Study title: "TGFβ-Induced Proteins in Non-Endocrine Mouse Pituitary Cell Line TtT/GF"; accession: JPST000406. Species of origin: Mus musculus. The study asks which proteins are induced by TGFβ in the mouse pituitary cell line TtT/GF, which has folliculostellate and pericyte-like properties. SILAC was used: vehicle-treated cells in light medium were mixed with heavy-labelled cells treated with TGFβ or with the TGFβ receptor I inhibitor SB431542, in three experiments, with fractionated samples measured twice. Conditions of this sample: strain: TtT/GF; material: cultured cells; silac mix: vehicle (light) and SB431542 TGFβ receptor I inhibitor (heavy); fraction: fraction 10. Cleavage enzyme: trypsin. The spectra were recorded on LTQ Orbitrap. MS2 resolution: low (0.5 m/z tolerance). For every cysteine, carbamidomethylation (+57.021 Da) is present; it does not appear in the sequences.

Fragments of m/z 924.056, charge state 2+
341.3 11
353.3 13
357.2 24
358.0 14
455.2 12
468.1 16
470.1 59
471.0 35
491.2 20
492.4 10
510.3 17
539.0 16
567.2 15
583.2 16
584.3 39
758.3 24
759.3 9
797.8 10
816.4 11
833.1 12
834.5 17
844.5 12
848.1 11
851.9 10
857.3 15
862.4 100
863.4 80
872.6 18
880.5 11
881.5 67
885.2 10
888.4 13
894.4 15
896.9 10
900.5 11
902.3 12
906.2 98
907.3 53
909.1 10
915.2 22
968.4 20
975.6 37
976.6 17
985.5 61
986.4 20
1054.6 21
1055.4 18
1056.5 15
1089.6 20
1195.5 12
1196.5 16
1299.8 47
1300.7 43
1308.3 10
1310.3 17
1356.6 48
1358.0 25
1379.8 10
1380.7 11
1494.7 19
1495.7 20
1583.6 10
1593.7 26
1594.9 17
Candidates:
- K(+6)EGGLGPLNIPLLADVTK(+6) | very high
Modifications: a heavy SILAC label on K1 and a heavy SILAC label on K18
Calculated mass: 1846.0967 Da
Intensity explained: 44%
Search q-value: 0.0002
Taxon: Mus musculus
Precursor neutral mass: 1846.097 Da
Residues whose order the peaks leave open: K1-E2, G3-L5, P7-L8, P11-L12, T17-K18
Annotation:
- y8, 862.4
- b10, 985.5
- y13, 1356.6
- y12, 1299.8
- y12 M+1, 1300.7
- y9, 975.6
- b16, 1593.7
- b8, 758.3
- precursor-H2O++, 915.2
- b5, 491.2
- y10, 1089.6
- b10 M+1, 986.4
- b15 M+1, 1495.7
- b10-NH3, 968.4
- b15, 1494.7
- b9, 872.6
- y9 M+1, 976.6
- y4, 468.1
- y5, 539.0
- y3, 353.3
- y8-H2O or a9, 844.5
- b12, 1195.5
- b17++ or y17-H2O++, 848.1
- b14 M+1, 1380.7
- b14, 1379.8
- y16, 1583.6
- b8 M+1, 759.3